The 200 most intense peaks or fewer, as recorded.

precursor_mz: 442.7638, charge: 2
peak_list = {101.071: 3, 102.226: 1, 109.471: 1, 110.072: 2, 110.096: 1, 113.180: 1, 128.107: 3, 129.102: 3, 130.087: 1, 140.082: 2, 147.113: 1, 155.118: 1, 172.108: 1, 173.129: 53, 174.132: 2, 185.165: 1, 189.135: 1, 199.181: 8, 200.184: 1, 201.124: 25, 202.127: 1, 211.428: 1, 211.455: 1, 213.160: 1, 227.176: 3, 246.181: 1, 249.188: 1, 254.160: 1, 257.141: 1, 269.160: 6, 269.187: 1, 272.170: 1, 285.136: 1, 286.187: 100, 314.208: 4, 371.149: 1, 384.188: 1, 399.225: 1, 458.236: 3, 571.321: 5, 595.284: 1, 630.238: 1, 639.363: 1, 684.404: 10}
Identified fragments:
172.11 → y1-NH3
173.13 → a2
174.13 → a2 M+1
185.17 → VI-CO internal
189.14 → y1
199.18 → II-CO internal
200.18 → II-CO internal M+1
201.12 → b2
202.13 → b2 M+1
213.16 → VI internal
227.18 → II internal
269.16 → y2-NH3
286.19 → y2
314.21 → b3
384.19 → y3-NH3
399.23 → IIGD internal
458.24 → y4
571.32 → y5
684.40 → y6
Rank 1: TVIIGDPR(me), highly likely, 90%
Molecular formula: C39H69N11O12
Calculated monoisotopic mass: 883.5127 Da
Error: +0.4 ppm
Backbone bonds with an ion: 5 of 7
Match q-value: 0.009
Protein's organism: Bacillus subtilis
Measured neutral mass: 883.513 Da

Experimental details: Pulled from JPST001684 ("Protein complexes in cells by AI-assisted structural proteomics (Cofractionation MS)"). The material is from Bacillus subtilis subsp. subtilis str. 168. Recorded for this sample: strain: 168. Cleavage enzyme: trypsin. The instrument in this experiment was Q Exactive.